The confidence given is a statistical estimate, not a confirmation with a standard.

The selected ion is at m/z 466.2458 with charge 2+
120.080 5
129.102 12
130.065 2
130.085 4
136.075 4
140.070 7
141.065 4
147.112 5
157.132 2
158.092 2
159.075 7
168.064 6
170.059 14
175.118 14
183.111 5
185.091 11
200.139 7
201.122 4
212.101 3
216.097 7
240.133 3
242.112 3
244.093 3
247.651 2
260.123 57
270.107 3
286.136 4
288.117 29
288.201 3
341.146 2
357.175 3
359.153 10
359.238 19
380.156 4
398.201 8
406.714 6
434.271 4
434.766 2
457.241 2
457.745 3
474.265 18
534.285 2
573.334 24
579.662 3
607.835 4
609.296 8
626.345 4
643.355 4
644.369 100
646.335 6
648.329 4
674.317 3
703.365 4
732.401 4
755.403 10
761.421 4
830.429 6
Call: (cam)-TEAVDALR
Assignment confidence: 55%
Other contenders: TE(cam)AVDALR - 30%; something unlisted - 15%
Ions assigned, taking the likeliest candidate: 158.092 [y1-NH3]; 159.075 [b1]; 175.118 [y1]; 260.123 [a2]; 270.107 [b2-H2O]; 286.136 [AVD internal]; 288.117 [b2]; 288.201 [y2]; 341.146 [b3-H2O]; 357.175 [AVDA internal]; 359.153 [b3]; 359.238 [y3]; 457.241 [precursor-H2O++]; 474.265 [y4]; 573.334 [y5]; 644.369 [y6]; 755.403 [y7-H2O]

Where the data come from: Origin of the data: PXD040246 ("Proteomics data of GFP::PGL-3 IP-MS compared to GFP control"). Species: Caenorhabditis elegans. Sample details: material: embryos; treatment: heat stress (26 °C); extract: GFP-Trap immunoprecipitation. The digestion used trypsin. Mass spectrometer Orbitrap Exploris 480, fragmentation HCD.